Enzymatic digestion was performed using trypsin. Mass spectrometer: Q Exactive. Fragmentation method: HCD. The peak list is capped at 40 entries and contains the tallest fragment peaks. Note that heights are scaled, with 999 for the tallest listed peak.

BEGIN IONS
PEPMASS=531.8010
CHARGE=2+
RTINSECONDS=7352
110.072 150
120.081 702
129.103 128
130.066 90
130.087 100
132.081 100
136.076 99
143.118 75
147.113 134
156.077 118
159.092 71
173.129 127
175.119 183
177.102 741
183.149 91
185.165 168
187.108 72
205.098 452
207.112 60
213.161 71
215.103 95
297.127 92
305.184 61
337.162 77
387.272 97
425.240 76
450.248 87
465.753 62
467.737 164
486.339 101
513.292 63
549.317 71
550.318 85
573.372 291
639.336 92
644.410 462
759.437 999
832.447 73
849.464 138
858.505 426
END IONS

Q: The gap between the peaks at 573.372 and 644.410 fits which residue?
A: The match is alanine (A): gap 71.038, residue mass 71.037.

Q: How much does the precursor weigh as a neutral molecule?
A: 1061.587 Da, the result of (m/z minus 1.00728) times 2.

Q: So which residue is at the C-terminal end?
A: Arginine (R).

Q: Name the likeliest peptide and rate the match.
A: GFVDASVLVR (confidence 99%)

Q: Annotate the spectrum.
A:
120.081	imm. F
175.119	y1
177.102	a2
185.165	internal VL-CO
187.108	internal SV
205.098	b2
213.161	internal VL
215.103	internal VD
387.272	y3
486.339	y4
573.372	y5
644.410	y6
759.437	y7
858.505	y8

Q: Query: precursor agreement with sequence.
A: Taking 531.8007 as the calculated m/z, the error equals +0.5 ppm.

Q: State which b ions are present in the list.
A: b2.

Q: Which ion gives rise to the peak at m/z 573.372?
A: The ion y5 gives the peak at m/z 573.372; it corresponds to the last 5 residues (SVLVR), charge 1+.